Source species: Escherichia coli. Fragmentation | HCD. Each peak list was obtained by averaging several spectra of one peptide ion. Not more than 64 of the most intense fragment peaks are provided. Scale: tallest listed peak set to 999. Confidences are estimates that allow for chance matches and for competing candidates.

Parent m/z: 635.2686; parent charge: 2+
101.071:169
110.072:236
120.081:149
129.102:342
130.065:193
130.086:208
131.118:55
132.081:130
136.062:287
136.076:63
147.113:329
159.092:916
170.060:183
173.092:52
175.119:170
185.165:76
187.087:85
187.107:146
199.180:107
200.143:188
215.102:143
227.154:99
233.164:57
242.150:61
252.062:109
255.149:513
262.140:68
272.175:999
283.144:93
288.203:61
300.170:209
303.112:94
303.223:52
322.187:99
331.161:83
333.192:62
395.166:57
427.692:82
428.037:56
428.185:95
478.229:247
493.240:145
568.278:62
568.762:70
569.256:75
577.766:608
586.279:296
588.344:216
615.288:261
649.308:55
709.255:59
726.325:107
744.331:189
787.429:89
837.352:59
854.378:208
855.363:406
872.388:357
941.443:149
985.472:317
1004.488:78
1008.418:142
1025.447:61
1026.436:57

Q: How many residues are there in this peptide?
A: The peptide is 9 residues long.

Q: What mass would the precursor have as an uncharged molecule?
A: With 1.00728 as the proton mass, (m/z − 1.00728) × 2 = 1268.523 Da.

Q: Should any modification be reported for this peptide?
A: Yes, this peptide has phosphorylation on S7.

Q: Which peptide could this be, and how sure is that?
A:
  WLQEHFS(ph)DK: 99%

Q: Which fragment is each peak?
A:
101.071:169 immonium Q
110.072:236 immonium H
120.081:149 immonium F
129.102:342 y1-H2O+
130.065:193 ?
130.086:208 y1-NH3+
131.118:55 ?
132.081:130 ?
136.062:287 ?
136.076:63 ?
147.113:329 y1+
159.092:916 immonium W
170.060:183 ?
173.092:52 ?
175.119:170 ?
185.165:76 ?
187.087:85 ?
187.107:146 ?
199.180:107 ?
200.143:188 ?
215.102:143 ?
227.154:99 ?
233.164:57 ?
242.150:61 internal LQ
252.062:109 ?
255.149:513 ?
262.140:68 y2+
272.175:999 a2+
283.144:93 ?
288.203:61 ?
300.170:209 b2+
303.112:94 ?
303.223:52 ?
322.187:99 ?
331.161:83 y3-H3PO4+
333.192:62 ?
395.166:57 internal QEH
427.692:82 ?
428.037:56 ?
428.185:95 ?
478.229:247 y4-H3PO4+
493.240:145 y8-H3PO4++
568.278:62 ?
568.762:70 ?
569.256:75 ?
577.766:608 ?
586.279:296 p-H3PO4++
588.344:216 ?
615.288:261 y5-H3PO4+
649.308:55 ?
709.255:59 ?
726.325:107 ?
744.331:189 y6-H3PO4+
787.429:89 ?
837.352:59 ?
854.378:208 ?
855.363:406 ?
872.388:357 y7-H3PO4+
941.443:149 ?
985.472:317 y8-H3PO4+
1004.488:78 ?
1008.418:142 b7+
1025.447:61 b8-H3PO4+
1026.436:57 b8-H3PO4+ iso1

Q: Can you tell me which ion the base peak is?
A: m/z: 272.175 | Ion: a2+ | Description: the first 2 residues (WL), charge 1+, minus CO